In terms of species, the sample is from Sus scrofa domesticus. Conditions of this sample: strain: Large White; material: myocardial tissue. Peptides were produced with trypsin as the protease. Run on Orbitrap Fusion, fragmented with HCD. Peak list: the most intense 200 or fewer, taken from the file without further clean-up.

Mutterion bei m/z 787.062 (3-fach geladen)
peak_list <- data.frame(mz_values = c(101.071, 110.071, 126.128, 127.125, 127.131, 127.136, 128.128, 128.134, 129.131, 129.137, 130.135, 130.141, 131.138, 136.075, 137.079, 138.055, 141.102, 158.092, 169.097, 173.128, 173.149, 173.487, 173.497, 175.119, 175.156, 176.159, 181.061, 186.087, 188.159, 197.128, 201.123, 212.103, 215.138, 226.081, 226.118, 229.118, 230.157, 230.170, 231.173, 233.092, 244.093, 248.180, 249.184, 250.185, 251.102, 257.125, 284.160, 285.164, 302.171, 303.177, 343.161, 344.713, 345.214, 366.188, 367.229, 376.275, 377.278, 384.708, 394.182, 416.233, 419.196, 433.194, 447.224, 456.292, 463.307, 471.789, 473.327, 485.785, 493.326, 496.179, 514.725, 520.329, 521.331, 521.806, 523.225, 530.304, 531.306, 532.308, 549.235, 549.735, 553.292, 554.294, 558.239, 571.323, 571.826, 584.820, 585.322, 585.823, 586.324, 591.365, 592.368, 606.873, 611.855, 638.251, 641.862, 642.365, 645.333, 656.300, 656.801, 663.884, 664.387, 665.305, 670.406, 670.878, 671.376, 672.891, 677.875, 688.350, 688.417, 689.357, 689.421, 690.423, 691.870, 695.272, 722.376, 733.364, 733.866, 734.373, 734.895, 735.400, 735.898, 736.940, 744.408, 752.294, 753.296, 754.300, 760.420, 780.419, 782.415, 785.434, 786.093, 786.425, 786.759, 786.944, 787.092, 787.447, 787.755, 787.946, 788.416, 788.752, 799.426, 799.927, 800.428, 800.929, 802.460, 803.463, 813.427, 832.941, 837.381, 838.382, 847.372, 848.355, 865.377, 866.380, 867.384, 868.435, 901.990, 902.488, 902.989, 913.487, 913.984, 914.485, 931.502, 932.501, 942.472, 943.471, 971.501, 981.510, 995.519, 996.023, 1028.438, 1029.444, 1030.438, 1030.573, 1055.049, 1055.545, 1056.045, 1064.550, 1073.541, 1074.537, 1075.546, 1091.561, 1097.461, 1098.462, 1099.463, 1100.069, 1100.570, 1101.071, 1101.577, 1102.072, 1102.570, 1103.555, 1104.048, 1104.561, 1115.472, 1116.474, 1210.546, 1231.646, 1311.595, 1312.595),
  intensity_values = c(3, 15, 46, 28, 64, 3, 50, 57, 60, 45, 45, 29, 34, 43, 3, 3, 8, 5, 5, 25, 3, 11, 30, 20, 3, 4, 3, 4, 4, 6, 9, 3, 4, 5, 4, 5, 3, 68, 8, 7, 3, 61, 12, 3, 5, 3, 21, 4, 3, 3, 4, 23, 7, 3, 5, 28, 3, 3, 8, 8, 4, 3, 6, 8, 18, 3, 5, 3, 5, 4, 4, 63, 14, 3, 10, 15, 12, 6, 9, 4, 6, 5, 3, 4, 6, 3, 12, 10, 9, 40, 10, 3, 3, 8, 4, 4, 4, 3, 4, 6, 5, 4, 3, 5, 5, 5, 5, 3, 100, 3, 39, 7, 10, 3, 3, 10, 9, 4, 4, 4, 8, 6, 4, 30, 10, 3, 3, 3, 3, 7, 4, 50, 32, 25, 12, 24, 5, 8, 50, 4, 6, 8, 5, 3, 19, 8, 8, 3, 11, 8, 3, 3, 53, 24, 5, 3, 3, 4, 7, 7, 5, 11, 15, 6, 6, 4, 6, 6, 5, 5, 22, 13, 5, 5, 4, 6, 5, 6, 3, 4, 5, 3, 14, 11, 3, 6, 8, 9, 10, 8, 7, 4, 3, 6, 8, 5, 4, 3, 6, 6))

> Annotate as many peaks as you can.
376.275 -> y1; 463.307 -> y2; 520.329 -> y3; 591.365 -> y4; 688.417 -> y5; 344.713 -> y5++; 802.460 -> y6; 931.502 -> y7; 1030.573 -> y8; 186.087 -> b2; 257.125 -> b3; 394.182 -> b4; 523.225 -> b5; 638.251 -> b6; 695.272 -> b7; 752.294 -> b8; 865.377 -> b9; 433.194 -> b9++; 1028.438 -> b10; 514.725 -> b10++; 1115.472 -> b11; 558.239 -> b11++; 665.305 -> b13++; 670.406 -> y5-H2O; 785.434 -> y6-NH3; 913.487 -> y7-H2O; 847.372 -> b9-H2O; 848.355 -> b9-NH3; 1097.461 -> b11-H2O; 549.235 -> b11-H2O++; 1210.546 -> b12-H2O; 1311.595 -> b13-H2O; 656.300 -> b13-H2O++; 158.092 -> a2; 366.188 -> a4; 837.381 -> a9; 141.102 -> internal PA-CO; 169.097 -> internal PA; 173.128 -> internal SL-CO; 197.128 -> internal LT-H2O; 201.123 -> internal SL; 212.103 -> internal NP; 215.138 -> internal LT; 226.081 -> internal EN-H2O; 226.118 -> internal PAG; 229.118 -> internal VE; 233.092 -> internal YS-H2O; 244.093 -> internal EN; 251.102 -> internal YS; 284.160 -> internal SLT-H2O; 302.171 -> internal SLT; 343.161 -> internal VEN; 110.071 -> imm(H); 136.075 -> imm(Y); 230.170 -> cleaved tag; 126.128 -> reporter; 127.125 -> reporter; 127.131 -> reporter; 127.136 -> reporter; 128.128 -> reporter; 128.134 -> reporter; 129.131 -> reporter; 129.137 -> reporter; 130.135 -> reporter; 130.141 -> reporter; 131.138 -> reporter; 137.079 -> imm(Y) isotope; 231.173 -> cleaved tag isotope; 285.164 -> internal SLT-H2O isotope; 345.214 -> y5++ isotope; 377.278 -> y1 isotope; 521.331 -> y3 isotope; 549.735 -> b11-H2O++ isotope; 592.368 -> y4 isotope; 656.801 -> b13-H2O++ isotope; 689.421 -> y5 isotope; 690.423 -> y5 2nd isotope; 753.296 -> b8 isotope; 754.300 -> b8 2nd isotope; 803.463 -> y6 isotope; 838.382 -> a9 isotope; 866.380 -> b9 isotope; 867.384 -> b9 2nd isotope; 932.501 -> y7 isotope; 1029.444 -> b10 isotope; 1030.438 -> b10 2nd isotope; 1098.462 -> b11-H2O isotope; 1099.463 -> b11-H2O 2nd isotope; 1116.474 -> b11 isotope; 1312.595 -> b13-H2O isotope

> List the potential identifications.
NAAHEDGGIYSLTVENPAGSK[TMT6plex] (near certain, 99%)

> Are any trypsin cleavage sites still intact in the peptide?
Zero missed sites.

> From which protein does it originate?
Titin (A0A480SN35), residues 12053 to 12073; the same sequence is also encoded elsewhere (other genes: 19).

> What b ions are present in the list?
b2, b3, b4, b5, b6, b7, b8, b9, b10, b11 and b13.

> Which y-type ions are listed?
y1, y2, y3, y4, y5, y6, y7 and y8.